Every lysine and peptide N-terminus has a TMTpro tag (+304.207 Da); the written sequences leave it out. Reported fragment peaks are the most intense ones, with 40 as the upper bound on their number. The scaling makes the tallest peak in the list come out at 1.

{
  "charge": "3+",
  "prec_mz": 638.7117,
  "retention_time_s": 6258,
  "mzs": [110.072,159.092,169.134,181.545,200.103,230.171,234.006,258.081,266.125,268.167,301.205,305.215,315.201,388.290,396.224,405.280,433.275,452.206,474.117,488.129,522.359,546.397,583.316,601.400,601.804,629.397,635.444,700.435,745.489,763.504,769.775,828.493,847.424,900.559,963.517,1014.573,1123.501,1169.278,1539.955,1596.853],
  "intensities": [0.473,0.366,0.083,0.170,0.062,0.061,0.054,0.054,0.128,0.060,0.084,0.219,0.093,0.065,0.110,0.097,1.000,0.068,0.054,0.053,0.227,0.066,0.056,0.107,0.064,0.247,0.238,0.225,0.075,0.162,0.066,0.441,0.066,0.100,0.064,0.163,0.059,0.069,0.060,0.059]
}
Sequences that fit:
1. QPVAQWHQLKA (99%)
Modifications: only the fixed ones | Monoisotopic mass: 1913.1132 Da | Precursor mass error: +0.0 ppm | Explained intensity: 78% | Backbone bonds with an ion: 8 of 10 | From protein: Synaptotagmin-7 (Syt7, Q9R0N7) | Taxon: Mus musculus | Residues whose order the peaks leave open: P2-V3, K10-A11
Annotation: y2 at 522.36, y3 at 635.44, y4 at 763.50, y5 at 900.56, b1 at 433.28, b3 at 629.40, b4 at 700.44, b5 at 828.49, b6 at 1014.57, y4-H2O at 745.49, a1 at 405.28, a3 at 601.40, internal-AQ at 200.10, internal-HQ at 266.13, internal-PVA at 268.17, internal-PVAQ at 396.22, internal-QWH at 452.21, internal-LK at 546.40, imm H at 110.07, imm W at 159.09, whole tag at 305.22

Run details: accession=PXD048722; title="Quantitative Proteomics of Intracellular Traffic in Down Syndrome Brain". Species of origin: Mus musculus. The study asks whether chronic fluoxetine treatment in young adulthood changes the synaptic proteome of the cerebral cortex in the Ts65Dn Down syndrome mouse model compared with euploid littermates. Male trisomic and euploid mice received fluoxetine or water from 28 to 88 days of age (4 per group), and synaptic fractions were compared by multiplexed quantitative proteomics. Conditions of this sample: strain: Ts65Dn x B6C3F1 offspring; material: cerebral cortex synaptic fraction; extract: Triton-insoluble synaptic fraction. The enzyme used for digestion was trypsin. What were the spectra measured on? Orbitrap Fusion.